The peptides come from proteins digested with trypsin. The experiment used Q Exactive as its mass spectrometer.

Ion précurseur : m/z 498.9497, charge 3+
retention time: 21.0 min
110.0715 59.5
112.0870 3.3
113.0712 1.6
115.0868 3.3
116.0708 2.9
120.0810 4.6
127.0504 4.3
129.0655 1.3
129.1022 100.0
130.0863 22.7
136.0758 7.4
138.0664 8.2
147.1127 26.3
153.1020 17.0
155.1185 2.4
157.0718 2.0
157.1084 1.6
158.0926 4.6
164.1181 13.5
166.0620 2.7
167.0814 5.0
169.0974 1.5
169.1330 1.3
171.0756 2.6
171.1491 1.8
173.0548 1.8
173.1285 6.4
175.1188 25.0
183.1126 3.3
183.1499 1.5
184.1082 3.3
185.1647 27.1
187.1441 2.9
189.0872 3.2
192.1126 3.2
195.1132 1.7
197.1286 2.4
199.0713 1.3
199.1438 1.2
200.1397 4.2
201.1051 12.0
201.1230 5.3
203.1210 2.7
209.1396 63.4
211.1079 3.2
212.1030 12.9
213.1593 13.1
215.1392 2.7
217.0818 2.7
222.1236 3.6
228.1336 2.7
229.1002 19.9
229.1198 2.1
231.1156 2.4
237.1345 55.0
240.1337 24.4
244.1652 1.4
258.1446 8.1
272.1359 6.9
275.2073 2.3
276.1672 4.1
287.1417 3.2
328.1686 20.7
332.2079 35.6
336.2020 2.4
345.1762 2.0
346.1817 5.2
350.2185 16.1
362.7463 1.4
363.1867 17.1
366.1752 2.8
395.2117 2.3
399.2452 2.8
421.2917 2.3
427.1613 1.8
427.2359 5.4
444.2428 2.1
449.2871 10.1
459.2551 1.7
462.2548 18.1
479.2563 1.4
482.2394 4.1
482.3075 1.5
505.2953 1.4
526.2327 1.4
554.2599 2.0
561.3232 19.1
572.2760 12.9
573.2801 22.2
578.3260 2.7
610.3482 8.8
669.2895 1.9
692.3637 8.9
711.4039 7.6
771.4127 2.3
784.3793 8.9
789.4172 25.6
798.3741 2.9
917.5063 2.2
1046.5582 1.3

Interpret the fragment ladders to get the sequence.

The neutral mass of the precursor (m/z 498.9497, 3+) is 1493.827 Da.

Beginning at water plus a proton (19.018), read the y ions from the C-terminus:
y1 147.1127: +128.0949 = K
y3 363.1867: +216.0740 = a gap that could be C + L/I, or D + T, or E + S
y4 462.2548: +99.0681 = V
y5 561.3232: +99.0684 = V
y6 692.3637: +131.0405 = M
y7 789.4172: +97.0535 = P
y8 917.5063: +128.0891 = K
y9 1046.5582: +129.0519 = E
MH+ exceeds the last y ion by 448.28, corresponding to unidentified residues

b ladder as read from the N-terminus, with a proton (1.007) as the base:
b2 237.1345: +236.1272 = a gap that could be H + V
b3 350.2185: +113.0840 = L/I
b4 449.2871: +99.0686 = V
b5 578.3260: +129.0389 = E

These steps get as far as {236.1272}LVEKPMVV{216.0740}K, leaving the gaps open. L stands for leucine or isoleucine, which have the same mass.

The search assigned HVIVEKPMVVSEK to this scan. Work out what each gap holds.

236.1272 Da is HV, whose residues add up to 236.127.
216.0740 Da is SE, whose residues add up to 216.075.
Total: 1493.828 Da calculated, 1493.827 Da from the precursor.

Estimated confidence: 0.99
Peaks accounted for: [(110.0715, "H immonium"), (129.1022, "y(1)-H2O"), (130.0863, "y(1)-NH3"), (147.1127, "y(1)"), (171.1491, "internal VV-CO"), (185.1647, "internal VI-CO"), (189.0872, "internal SE-CO"), (199.0713, "internal SE-H2O"), (199.1438, "internal VV"), (201.1051, "internal PM-CO"), (201.1230, "internal VE-CO"), (203.1210, "internal MV-CO"), (209.1396, "a(2)"), (211.1079, "internal VE-H2O"), (213.1593, "internal VI"), (217.0818, "internal SE"), (229.1002, "internal PM"), (229.1198, "internal VE"), (231.1156, "internal MV"), (237.1345, "b(2)"), (258.1446, "y(2)-H2O"), (328.1686, "internal PMV"), (332.2079, "b(3)-H2O"), (345.1762, "y(3)-H2O"), (350.2185, "b(3)"), (363.1867, "y(3)"), (395.2117, "y(7)(2+)"), (421.2917, "a(4)"), (427.2359, "internal PMVV"), (444.2428, "y(4)-H2O"), (449.2871, "b(4)"), (459.2551, "y(8)(2+)"), (462.2548, "y(4)"), (561.3232, "y(5)"), (578.3260, "b(5)"), (610.3482, "b(11)(2+)"), (692.3637, "y(6)"), (771.4127, "y(7)-H2O"), (789.4172, "y(7)"), (917.5063, "y(8)"), (1046.5582, "y(9)")]